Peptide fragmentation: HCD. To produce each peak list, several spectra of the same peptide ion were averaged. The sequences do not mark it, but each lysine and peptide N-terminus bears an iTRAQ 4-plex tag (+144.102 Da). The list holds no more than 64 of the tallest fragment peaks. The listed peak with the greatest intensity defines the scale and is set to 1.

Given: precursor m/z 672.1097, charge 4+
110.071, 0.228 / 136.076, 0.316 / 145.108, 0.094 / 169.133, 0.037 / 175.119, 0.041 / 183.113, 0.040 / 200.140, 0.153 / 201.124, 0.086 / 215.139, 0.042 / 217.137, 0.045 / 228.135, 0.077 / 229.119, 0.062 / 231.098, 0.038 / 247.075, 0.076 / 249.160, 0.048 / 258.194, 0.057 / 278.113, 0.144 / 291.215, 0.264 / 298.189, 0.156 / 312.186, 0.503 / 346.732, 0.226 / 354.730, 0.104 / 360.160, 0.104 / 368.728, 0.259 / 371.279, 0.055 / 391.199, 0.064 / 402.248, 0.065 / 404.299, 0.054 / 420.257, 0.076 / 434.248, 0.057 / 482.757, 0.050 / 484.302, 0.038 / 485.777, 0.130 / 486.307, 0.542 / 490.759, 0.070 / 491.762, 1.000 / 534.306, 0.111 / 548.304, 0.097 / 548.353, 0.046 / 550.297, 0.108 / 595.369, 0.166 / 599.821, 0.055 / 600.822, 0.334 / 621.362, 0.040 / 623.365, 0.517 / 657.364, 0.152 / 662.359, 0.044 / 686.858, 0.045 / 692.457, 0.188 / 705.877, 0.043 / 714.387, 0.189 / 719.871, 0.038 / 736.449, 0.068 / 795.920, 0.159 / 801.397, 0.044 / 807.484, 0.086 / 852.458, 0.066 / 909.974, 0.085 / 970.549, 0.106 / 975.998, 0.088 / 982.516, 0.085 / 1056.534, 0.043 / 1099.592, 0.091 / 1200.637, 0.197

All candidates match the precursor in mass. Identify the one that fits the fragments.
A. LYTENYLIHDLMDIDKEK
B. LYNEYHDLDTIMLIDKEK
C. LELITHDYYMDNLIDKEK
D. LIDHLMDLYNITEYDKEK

The peptide is LIDHLMDLYNITEYDKEK (D). b and y ions matched: 6 for A, 6 for B, 6 for C and 28 for D.

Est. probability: 99%
Fragment matches: [(110.071, "imm(H)"), (136.076, "imm(Y)"), (145.108, "whole tag"), (200.140, "int(NI-CO)"), (201.124, "int(ID-CO)"), (215.139, "int(IT)"), (228.135, "int(NI)"), (229.119, "int(ID)"), (231.098, "int(TE)"), (247.075, "int(MD)"), (258.194, "b1"), (278.113, "int(YN)"), (291.215, "y1"), (312.186, "b4 2+"), (346.732, "y3 2+"), (360.160, "int(LMD)"), (368.728, "b5 2+"), (371.279, "b2"), (391.199, "int(LYN)"), (402.248, "y2-H2O"), (420.257, "y2"), (434.248, "b6 2+"), (482.757, "b7-H2O 2+"), (485.777, "y5 2+"), (486.307, "b3"), (491.762, "b7 2+"), (548.304, "b8 2+"), (550.297, "y6 2+"), (595.369, "a4"), (600.822, "y7 2+"), (623.365, "b4"), (657.364, "y8 2+"), (686.858, "b10 2+"), (692.457, "y3"), (705.877, "y9-NH3 2+"), (714.387, "y9 2+"), (736.449, "b5"), (795.920, "y10 2+"), (807.484, "y4"), (852.458, "y11 2+"), (909.974, "y12 2+"), (970.549, "y5"), (982.516, "b7"), (1099.592, "y6"), (1200.637, "y7")]